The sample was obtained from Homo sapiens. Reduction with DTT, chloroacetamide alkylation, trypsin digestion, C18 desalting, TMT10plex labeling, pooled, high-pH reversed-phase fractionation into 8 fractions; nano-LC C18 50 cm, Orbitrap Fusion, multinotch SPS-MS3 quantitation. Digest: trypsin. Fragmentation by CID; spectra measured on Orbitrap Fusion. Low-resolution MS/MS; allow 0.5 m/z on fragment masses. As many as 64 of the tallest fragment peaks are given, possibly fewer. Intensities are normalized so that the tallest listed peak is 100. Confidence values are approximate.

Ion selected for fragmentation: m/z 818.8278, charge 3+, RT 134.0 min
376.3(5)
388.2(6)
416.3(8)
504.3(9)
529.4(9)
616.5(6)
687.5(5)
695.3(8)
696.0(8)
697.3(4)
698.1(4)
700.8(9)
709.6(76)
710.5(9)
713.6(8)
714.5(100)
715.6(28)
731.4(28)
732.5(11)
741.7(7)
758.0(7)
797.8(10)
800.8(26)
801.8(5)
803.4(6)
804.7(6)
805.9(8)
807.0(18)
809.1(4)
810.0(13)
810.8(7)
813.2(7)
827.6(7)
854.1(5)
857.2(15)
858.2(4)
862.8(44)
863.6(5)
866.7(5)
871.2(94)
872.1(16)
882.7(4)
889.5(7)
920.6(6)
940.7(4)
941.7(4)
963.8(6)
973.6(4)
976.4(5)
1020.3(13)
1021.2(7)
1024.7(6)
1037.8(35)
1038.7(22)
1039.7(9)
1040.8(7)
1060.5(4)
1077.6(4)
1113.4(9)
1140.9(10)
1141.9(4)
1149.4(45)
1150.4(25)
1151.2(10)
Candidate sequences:
1) (tmt)-WLSDNQSK(tmt)PLIPLQK(tmt) | 0.99
Mods: a TMT 6/10/11-plex tag on the N-terminus, a TMT 6/10/11-plex tag on K8 and a TMT 6/10/11-plex tag on K15
Error: +0.0 ppm
Share of listed intensity explained: 59%
Backbone bonds with an ion: 12 of 14
Protein: Erbin (ERBIN, Q96RT1)
Protein's organism: Homo sapiens
Observed mass: 2453.462 Da
Identified fragments:
376.3 y1
504.3 y2
714.5 y4
827.6 y5
940.7 y6
1037.8 y7
698.1 y8++
741.7 y9++
862.8 y11++
963.8 y13++
1020.3 y14++
416.3 b1
529.4 b2
616.5 b3
731.4 b4
973.6 b6
1060.5 b7
709.6 b8++
758.0 b9++
871.2 b11++
388.2 a1
715.6 y4 M+1
732.5 b4 M+1
1038.7 y7 M+1